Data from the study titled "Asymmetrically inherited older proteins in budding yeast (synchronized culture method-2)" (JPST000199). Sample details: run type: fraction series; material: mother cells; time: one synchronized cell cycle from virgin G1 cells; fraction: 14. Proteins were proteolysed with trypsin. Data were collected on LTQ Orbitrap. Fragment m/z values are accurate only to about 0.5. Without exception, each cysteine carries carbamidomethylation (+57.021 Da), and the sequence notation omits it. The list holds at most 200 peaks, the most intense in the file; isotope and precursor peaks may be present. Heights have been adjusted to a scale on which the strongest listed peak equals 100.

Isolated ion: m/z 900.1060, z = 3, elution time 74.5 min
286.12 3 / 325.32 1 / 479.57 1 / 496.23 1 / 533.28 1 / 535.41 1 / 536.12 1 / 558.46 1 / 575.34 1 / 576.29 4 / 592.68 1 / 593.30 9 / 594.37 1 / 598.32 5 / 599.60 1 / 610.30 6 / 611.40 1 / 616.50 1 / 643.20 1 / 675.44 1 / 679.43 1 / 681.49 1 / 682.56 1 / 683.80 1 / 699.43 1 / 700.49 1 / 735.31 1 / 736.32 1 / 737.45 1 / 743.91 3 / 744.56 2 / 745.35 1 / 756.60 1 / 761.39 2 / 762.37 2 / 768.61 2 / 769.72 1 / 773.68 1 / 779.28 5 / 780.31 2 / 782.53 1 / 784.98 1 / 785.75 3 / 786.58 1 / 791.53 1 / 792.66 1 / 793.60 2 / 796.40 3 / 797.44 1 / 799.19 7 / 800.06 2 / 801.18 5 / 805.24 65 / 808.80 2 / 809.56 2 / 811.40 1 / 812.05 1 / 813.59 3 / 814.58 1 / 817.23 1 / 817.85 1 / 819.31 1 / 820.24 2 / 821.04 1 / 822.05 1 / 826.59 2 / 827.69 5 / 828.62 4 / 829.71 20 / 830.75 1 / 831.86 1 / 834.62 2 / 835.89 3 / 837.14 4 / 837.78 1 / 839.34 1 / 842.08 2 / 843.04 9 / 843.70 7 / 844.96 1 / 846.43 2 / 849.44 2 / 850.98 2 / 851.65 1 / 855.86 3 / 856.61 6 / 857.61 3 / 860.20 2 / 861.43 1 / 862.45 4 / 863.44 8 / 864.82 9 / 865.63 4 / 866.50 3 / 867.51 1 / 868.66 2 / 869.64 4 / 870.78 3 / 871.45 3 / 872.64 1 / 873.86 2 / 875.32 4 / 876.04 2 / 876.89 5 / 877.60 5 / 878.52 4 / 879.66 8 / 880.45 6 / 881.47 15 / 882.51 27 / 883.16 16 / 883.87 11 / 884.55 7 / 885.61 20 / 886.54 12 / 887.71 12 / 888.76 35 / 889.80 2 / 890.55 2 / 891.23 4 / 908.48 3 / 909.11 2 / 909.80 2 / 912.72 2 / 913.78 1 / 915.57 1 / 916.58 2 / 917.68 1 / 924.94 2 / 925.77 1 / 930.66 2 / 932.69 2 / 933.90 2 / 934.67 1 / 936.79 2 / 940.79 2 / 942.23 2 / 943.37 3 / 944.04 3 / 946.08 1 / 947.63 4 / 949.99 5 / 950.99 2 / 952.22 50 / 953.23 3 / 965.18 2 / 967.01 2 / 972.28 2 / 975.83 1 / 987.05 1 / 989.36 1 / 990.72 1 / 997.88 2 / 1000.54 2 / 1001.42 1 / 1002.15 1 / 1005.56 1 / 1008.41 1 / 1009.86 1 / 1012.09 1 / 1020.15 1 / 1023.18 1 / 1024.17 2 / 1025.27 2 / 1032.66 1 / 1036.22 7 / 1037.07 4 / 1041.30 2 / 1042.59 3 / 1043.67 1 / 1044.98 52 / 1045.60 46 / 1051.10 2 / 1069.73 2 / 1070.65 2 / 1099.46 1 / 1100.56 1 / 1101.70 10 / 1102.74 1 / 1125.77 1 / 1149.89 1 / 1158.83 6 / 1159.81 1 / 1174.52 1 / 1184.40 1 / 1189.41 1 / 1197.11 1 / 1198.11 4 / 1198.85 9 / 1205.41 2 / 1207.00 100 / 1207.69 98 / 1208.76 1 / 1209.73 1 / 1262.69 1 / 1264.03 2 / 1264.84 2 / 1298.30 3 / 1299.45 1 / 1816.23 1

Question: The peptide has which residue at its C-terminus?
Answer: Arginine, i.e. R.

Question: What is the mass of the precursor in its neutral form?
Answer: 2697.296 Da, where the mass equals 3 times (m/z − 1.00728).

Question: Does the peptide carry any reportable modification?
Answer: Yes, the peptide carries a heavy SILAC label on R25.

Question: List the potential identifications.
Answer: NGNPNIWSSAGNSNTDHLNTPIVNR[Label:13C(6)]
Confidence: high

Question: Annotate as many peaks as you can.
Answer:
b3	286.12
b6-NH3 or y10^2+	593.30
b6	610.30
b6 isotope	611.40
y13^2+	743.91
b7-NH3	779.28
b7-NH3 isotope	780.31
b7	796.40
b7 isotope	797.44
y14^2+	801.18
y22^3+	805.24
y15^2+	829.71
y23^3+	843.04
y16^2+	864.82
b8	883.16
b17^2+	883.87
y17^2+	908.48
y18^2+	952.22
y19^2+	1044.98
y20^2+	1101.70
y21^2+	1158.83
y22^2+	1207.00
y23^2+	1264.03